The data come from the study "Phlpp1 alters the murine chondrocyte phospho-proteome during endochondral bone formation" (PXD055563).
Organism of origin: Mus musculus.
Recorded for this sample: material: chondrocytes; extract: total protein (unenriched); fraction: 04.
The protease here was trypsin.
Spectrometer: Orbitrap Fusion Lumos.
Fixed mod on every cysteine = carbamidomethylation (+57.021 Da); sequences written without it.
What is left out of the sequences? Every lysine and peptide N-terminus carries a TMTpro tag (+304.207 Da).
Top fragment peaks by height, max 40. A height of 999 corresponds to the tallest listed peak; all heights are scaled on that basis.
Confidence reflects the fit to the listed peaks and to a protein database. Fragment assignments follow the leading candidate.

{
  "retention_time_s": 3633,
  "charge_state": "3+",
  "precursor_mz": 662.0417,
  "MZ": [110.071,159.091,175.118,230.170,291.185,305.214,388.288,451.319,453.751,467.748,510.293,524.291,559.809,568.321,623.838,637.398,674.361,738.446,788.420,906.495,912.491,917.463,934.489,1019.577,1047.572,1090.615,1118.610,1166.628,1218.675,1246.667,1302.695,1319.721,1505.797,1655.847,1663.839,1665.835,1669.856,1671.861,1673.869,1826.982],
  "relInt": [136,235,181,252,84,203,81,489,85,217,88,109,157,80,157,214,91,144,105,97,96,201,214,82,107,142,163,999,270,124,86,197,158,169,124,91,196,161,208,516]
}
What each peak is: y1+ at 451.319, y2+ at 637.398, y3+ at 738.446, b5+ at 934.489, b5++ at 467.748, b6+ at 1047.572, b6++ at 524.291, b7+ at 1118.610, b7++ at 559.809, b8+ at 1246.667, b8++ at 623.838, b9++ at 674.361, b4-NH3+ at 788.420, b5-NH3+ at 917.463, a5+ at 906.495, a6+ at 1019.577, a7+ at 1090.615, a8+ at 1218.675, immonium W at 159.091, cleaved tag at 305.214
Match: TRNEELAQTWK
P(correct): 0.99
Molecular formula: C75[13C]14H144N20[15N]4O26
Monoisotopic mass: 1983.1035 Da
Bond coverage: 6 of 10
Protein: Nuclear protein localization protein 4 homolog (Nploc4, P60670)
Residues: 534-544
Precursor neutral mass: 1983.103 Da